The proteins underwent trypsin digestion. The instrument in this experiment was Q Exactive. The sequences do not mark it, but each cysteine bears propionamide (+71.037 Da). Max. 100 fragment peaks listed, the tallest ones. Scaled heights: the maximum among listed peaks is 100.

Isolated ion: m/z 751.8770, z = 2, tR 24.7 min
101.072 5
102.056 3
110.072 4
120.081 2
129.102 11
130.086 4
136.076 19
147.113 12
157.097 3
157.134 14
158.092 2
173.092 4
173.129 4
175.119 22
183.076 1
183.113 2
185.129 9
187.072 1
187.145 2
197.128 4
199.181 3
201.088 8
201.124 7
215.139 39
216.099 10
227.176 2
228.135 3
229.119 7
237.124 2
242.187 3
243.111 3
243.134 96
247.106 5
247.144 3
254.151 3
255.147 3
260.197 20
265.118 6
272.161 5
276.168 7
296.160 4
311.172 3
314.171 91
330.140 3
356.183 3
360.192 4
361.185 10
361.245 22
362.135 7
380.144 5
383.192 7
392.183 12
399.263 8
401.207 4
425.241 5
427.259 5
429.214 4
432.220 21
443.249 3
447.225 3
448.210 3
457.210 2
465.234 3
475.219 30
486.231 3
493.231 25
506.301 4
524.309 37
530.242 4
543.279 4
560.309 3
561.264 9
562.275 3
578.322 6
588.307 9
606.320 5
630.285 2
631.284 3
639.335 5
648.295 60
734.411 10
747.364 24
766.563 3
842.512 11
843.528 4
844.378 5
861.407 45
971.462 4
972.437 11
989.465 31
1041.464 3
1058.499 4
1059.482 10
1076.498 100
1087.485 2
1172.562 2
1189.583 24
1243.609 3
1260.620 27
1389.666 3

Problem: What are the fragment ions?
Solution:
101.072 Q immonium
102.056 E immonium
157.134 int. AL-CO
158.092 y1-NH3
173.092 int. EA-CO
173.129 int. LS-CO
175.119 y1
183.076 int. EA-H2O
183.113 int. LS-H2O
185.129 int. AL
187.072 int. GE
201.088 int. EA
201.124 int. LS
215.139 a2
216.099 int. SQ
243.111 int. QN
243.134 b2
254.151 int. ALS-H2O
272.161 int. ALS
296.160 b3-H2O
314.171 b3
330.140 int. SQN
361.185 y3
399.263 a4
401.207 int. EALS
427.259 b4
432.220 y4
486.231 y9-H2O++
530.242 y10-NH3++
561.264 y5
630.285 y6-H2O
648.295 y6
747.364 y7
844.378 y8-NH3
861.407 y8
971.462 y9-H2O
972.437 y9-NH3
989.465 y9
1076.498 y10
1172.562 y11-NH3
1189.583 y11
1260.620 y12
1389.666 y13

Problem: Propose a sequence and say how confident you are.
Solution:
1. LEALSQNVSEAGER (confident)

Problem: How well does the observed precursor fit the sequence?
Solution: Using the theoretical m/z of 751.8759, one obtains an error of +1.5 ppm.

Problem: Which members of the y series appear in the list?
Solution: y1, y3, y4, y5, y6, y7, y8, y9, y10, y11, y12 and y13.

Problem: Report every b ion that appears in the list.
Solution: b2, b3 and b4.

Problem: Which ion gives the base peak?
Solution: m/z: 1076.498 | Ion: y10 | Description: the last 10 residues (SQNVSEAGER), charge 1+